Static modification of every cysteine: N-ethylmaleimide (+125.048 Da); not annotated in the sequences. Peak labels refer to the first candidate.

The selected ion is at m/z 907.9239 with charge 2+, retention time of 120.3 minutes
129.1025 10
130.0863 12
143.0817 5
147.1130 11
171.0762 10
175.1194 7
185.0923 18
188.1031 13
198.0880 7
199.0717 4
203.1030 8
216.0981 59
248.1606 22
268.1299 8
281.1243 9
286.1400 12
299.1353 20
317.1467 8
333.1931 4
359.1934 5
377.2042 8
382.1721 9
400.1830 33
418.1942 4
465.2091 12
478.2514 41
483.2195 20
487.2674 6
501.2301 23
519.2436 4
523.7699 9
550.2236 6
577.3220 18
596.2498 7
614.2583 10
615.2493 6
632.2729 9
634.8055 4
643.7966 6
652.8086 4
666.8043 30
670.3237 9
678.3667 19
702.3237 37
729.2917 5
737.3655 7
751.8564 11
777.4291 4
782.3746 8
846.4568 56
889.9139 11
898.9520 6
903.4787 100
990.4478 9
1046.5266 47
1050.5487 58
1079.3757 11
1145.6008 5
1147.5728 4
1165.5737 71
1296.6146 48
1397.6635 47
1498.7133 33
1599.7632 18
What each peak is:
147.1130 y1+
248.1606 y2+
377.2042 y3+
478.2514 y4+
577.3220 y5+
678.3667 y6+
846.4568 y8+
903.4787 y9+
1050.5487 y10+
1165.5737 y11+
1296.6146 y12+
1397.6635 y13+
1498.7133 y14+
1599.7632 y15+
216.0981 b2+
317.1467 b3+
418.1942 b4+
519.2436 b5+
129.1025 y1-H2O+
130.0863 y1-NH3+
359.1934 y3-H2O+
1147.5728 y11-H2O+
198.0880 b2-H2O+
199.0717 b2-NH3+
299.1353 b3-H2O+
400.1830 b4-H2O+
501.2301 b5-H2O+
632.2729 b6-H2O+
188.1031 a2+
185.0923 internal TT-H2O
203.1030 internal TT
Interpretation: NTTTTMDFGPATVTETK (99%)
PTMs: none; Molecular formula: C76H123N19O30S; Monoisotopic mass: 1813.8404 Da; Precursor mass error: -3.9 ppm; Intensity explained: 69%; Source protein: Without children, isoform B (woc, A8JRE3); Position in protein: 1100-1116; Species: Drosophila melanogaster; Observed mass: 1813.833 Da; Residues whose order the peaks leave open: N1-T2, P10-A11

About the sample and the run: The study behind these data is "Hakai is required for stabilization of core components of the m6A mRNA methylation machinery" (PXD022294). The sample is from Drosophila melanogaster. Digestion enzyme: trypsin. The instrument was Q Exactive Plus, and the fragmentation method was HCD.